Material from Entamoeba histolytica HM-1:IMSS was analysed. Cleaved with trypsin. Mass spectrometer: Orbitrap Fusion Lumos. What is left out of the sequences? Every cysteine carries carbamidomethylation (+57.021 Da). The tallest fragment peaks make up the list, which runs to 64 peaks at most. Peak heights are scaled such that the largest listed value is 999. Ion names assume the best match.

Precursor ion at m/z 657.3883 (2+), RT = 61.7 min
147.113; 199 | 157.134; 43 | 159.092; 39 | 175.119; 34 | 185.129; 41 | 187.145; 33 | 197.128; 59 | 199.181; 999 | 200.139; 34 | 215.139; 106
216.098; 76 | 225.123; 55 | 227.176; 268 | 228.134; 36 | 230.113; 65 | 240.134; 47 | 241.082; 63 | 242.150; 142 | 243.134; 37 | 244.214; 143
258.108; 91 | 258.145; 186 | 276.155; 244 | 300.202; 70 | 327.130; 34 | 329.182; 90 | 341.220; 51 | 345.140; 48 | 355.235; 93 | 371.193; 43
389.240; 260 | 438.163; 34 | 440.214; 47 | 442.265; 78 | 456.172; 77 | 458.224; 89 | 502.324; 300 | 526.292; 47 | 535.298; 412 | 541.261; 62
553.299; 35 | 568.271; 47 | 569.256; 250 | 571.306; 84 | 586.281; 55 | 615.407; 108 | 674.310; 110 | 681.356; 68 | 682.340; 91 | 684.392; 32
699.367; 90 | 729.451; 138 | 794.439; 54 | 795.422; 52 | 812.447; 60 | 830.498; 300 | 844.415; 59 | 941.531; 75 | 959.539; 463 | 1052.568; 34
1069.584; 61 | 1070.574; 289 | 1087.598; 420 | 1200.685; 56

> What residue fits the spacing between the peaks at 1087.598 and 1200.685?
The interval measures 113.087 and matches leucine or isoleucine (L/I), residue mass 113.084.

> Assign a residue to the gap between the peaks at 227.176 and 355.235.
The observed gap, 128.059, agrees with the residue mass of glutamine (Q), 128.059.

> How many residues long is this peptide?
Residues: 11.

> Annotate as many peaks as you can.
147.113 y1 +K, 276.155 y2 +E, 389.240 y3 +I, 502.324 y4 +L, 615.407 y5 +I, 729.451 y6 +N, 830.498 y7 +T, 959.539 y8 +E, 1087.598 y9 +Q, 1200.685 y10 +L, 227.176 b2 +LL, 355.235 b3 +Q, 699.367 b6 +ETN, 812.447 b7 +I, 258.145 y2-H2O, 941.531 y8-H2O, 1069.584 y9-H2O, 1070.574 y9-NH3, 535.298 y9-H2O^2, 681.356 b6-H2O, 682.340 b6-NH3, 794.439 b7-H2O, 795.422 b7-NH3, 199.181 a2, 200.139 int(NI-CO), 215.139 int(IE-CO), 216.098 int(TN), 225.123 int(IE-H2O), 228.134 int(NI), 230.113 int(QE-CO), 242.150 int(LQ), 243.134 int(IE), 258.108 int(QE), 327.130 int(ETN-H2O), 329.182 int(TNI), 341.220 int(NIL), 345.140 int(ETN), 371.193 int(LQE), 442.265 int(TNIL), 458.224 int(ETNI)

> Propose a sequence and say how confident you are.
  LLQETNILIEK: secure

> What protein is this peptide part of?
Proteasome regulatory subunit, putative (EHI_054230, C4M6T7), residues 47 to 57.